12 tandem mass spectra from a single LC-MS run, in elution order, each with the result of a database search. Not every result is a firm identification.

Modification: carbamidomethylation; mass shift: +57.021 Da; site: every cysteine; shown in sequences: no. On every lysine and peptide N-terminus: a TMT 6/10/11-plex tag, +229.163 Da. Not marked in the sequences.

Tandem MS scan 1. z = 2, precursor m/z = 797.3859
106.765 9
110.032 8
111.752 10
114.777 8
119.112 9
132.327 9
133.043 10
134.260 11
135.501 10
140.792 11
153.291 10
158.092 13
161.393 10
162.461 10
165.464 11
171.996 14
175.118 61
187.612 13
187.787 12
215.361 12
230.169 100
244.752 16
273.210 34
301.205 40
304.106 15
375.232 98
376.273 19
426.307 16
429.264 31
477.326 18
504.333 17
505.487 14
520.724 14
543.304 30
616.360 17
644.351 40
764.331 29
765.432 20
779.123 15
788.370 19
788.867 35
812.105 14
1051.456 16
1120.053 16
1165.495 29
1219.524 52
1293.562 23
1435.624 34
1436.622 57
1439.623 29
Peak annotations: y1 175.118, y12 1165.495, y14 1293.562, b1 301.205, b3 429.264, b6 644.351, y1-NH3 158.092, a1 273.210, a6 616.360, parent-H2O^2 788.370, parent-NH3^2 788.867, intact tag 230.169
Likeliest peptide: AGAGTGGGAEGSWMR
Match confidence: 45%
Observed mass: 1592.757 Da

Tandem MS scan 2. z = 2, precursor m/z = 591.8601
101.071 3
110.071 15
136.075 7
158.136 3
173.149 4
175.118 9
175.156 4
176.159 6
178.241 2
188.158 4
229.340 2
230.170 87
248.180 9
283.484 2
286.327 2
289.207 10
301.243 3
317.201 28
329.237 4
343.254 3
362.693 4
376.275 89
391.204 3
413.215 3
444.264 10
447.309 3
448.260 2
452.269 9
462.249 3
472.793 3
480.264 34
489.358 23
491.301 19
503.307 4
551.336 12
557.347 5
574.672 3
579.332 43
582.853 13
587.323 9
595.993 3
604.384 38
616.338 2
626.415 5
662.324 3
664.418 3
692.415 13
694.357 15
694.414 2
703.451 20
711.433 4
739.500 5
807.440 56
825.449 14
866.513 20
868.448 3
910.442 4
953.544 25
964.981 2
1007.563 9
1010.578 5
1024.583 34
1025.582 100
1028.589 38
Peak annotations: none made
Likeliest peptide: no reliable match
Observed mass: 1181.706 Da

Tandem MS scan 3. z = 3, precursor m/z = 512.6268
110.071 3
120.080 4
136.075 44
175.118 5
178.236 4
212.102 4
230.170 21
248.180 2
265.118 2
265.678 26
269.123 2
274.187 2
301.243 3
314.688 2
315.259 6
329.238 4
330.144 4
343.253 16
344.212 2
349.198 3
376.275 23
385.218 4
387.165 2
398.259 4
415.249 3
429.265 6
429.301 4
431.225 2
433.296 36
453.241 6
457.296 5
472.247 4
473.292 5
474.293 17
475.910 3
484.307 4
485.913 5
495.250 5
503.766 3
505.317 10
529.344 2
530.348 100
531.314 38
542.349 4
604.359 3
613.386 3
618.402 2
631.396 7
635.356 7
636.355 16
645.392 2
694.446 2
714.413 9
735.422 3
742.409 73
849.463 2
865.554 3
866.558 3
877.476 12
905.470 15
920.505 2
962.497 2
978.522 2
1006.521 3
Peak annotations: none made
Likeliest peptide: unidentified
Observed mass: 1534.859 Da

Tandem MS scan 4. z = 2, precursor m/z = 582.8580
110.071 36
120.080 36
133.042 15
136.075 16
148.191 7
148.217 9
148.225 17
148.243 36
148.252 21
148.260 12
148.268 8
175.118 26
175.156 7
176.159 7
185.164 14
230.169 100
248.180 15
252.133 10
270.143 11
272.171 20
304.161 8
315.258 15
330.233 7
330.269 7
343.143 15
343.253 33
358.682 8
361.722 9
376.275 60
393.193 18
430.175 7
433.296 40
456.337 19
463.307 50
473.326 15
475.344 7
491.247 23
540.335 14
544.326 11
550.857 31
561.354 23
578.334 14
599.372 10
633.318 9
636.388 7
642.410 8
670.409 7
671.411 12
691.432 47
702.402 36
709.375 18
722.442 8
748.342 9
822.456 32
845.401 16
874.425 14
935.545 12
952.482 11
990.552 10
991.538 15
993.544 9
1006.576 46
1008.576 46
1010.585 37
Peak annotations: none made
Likeliest peptide: unknown
Observed mass: 1163.701 Da

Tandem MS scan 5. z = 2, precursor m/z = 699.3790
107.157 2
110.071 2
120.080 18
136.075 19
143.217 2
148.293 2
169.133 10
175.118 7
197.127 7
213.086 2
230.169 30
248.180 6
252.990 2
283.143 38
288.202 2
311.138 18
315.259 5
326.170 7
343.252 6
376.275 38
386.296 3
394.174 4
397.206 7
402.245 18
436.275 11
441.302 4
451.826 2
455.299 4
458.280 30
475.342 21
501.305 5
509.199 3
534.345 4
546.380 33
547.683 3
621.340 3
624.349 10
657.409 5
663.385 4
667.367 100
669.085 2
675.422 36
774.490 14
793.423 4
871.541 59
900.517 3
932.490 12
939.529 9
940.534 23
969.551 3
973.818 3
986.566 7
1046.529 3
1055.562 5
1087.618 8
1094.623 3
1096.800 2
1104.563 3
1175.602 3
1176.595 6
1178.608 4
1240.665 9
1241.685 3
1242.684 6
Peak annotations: none made
Likeliest peptide: none found
Observed mass: 1396.743 Da

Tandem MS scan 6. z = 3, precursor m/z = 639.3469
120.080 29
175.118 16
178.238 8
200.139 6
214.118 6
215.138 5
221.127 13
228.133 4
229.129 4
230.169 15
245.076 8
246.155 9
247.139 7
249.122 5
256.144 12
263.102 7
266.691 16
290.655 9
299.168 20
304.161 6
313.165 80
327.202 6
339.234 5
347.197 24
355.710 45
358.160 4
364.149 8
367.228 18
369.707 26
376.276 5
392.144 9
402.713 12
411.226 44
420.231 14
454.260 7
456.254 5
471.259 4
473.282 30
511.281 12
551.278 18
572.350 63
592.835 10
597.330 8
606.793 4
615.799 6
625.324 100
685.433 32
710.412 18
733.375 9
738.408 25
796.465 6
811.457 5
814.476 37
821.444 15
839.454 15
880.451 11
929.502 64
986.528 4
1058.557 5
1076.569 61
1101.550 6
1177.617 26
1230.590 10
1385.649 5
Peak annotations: none made
Likeliest peptide: no peptide assigned
Observed mass: 1915.019 Da

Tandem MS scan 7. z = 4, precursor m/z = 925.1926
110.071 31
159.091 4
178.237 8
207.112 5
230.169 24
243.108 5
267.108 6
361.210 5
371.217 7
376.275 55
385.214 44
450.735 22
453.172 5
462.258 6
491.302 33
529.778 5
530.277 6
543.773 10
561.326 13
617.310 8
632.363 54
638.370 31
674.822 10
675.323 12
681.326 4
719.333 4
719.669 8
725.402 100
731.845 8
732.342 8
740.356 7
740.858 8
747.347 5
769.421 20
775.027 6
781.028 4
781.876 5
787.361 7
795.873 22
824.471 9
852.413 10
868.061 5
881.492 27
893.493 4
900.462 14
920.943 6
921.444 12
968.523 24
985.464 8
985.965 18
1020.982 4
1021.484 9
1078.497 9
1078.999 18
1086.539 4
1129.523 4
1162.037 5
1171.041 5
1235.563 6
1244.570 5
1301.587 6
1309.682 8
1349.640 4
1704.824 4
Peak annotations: none made
Likeliest peptide: no confident match
Observed mass: 3696.741 Da
Several fragments fit a peptide of similar m/z: MTVAHMWFDNQIHEADTTENQSGVSFDK, charge 4, m/z 924.94; its peaks: y1 376.275, b2 462.258, y2 491.302, b3 561.326, b4 632.363, y3 638.370, y4 725.402, b5 769.421, y5 824.471, y6 881.492, b6 900.462, y7 968.523, b7 1086.539

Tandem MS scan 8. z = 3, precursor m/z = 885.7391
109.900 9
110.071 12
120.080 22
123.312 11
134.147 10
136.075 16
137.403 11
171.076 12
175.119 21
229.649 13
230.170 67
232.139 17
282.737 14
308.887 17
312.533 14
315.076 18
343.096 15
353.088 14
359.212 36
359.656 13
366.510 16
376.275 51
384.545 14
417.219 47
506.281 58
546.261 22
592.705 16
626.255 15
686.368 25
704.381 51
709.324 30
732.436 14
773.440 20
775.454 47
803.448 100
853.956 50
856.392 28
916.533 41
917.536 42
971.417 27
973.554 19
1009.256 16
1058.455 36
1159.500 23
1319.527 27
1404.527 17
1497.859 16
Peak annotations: none made
Likeliest peptide: no peptide assigned
Observed mass: 2654.195 Da

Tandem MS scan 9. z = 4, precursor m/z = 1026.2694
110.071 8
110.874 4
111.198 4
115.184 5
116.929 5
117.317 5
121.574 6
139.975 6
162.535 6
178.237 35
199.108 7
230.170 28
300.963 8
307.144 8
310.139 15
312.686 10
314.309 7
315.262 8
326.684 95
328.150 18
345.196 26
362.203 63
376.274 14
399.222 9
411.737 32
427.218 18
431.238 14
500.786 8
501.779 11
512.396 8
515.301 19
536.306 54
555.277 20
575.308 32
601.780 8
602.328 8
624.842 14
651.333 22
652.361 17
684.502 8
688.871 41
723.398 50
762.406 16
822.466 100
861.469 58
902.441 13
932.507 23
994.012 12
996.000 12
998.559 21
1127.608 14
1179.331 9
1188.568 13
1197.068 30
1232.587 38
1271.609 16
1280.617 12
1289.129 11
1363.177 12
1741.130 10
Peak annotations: none made
Likeliest peptide: no confident match
Observed mass: 4101.048 Da

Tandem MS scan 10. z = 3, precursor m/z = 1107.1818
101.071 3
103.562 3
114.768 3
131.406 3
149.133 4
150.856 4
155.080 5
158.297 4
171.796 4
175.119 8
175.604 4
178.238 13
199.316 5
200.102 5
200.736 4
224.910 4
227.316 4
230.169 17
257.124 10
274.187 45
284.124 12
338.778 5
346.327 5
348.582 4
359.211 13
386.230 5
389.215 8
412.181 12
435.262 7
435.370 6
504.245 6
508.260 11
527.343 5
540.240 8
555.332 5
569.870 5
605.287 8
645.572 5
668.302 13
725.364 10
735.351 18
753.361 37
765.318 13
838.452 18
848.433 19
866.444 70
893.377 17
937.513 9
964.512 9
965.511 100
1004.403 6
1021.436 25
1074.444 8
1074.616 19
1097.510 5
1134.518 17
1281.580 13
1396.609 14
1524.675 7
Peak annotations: none made
Likeliest peptide: unassigned
Observed mass: 3318.524 Da

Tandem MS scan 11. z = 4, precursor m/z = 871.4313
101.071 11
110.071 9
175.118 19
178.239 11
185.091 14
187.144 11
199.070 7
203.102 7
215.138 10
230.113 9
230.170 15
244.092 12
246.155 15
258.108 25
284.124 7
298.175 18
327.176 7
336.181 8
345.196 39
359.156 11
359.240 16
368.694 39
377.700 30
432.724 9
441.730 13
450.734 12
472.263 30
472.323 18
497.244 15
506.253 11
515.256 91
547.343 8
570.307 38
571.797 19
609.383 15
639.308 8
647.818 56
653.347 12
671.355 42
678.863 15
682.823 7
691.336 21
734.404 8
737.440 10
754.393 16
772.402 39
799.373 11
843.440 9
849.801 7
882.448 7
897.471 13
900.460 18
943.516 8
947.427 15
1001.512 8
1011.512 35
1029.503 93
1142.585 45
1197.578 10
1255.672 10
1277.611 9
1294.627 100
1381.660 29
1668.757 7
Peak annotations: none made
Likeliest peptide: unknown
Observed mass: 3481.696 Da
Several fragments fit a peptide of similar m/z: DPQTTQELLTTLQDASESPGENCQHLLAR, charge 4, m/z 871.18; its peaks: y1 175.118, y2 246.155, y3 359.240, y4 472.323, b3 570.307, y5 609.383, b4 671.355, y6 737.440, b5 772.402, y7 897.471, b6 900.460, y8 1011.512, b7 1029.503, b8 1142.585, y10 1197.578, b9 1255.672, y11 1294.627, y12 1381.660

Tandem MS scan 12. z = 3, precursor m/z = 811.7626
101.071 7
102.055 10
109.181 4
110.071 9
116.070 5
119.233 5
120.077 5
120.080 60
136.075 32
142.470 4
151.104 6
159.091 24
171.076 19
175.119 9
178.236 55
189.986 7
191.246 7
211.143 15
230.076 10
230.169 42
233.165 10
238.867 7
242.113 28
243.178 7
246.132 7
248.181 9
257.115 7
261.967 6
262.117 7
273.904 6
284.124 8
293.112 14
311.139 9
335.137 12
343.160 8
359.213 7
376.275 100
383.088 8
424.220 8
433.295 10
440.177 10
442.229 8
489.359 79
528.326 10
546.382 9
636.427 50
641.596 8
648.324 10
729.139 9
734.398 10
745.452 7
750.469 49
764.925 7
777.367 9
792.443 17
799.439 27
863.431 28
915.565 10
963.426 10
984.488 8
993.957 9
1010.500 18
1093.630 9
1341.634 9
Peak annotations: none made
Likeliest peptide: unassigned
Observed mass: 2432.266 Da

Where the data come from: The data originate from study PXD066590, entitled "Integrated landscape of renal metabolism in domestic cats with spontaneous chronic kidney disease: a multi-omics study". The sample under study is from Felis catus. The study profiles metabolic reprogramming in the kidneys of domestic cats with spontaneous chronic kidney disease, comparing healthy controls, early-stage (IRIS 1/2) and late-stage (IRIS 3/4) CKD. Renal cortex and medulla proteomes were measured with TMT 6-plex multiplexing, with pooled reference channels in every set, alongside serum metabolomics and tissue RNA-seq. Experimental condition: material: kidney cortex. Digested with trypsin. Instrument | Orbitrap Fusion Lumos.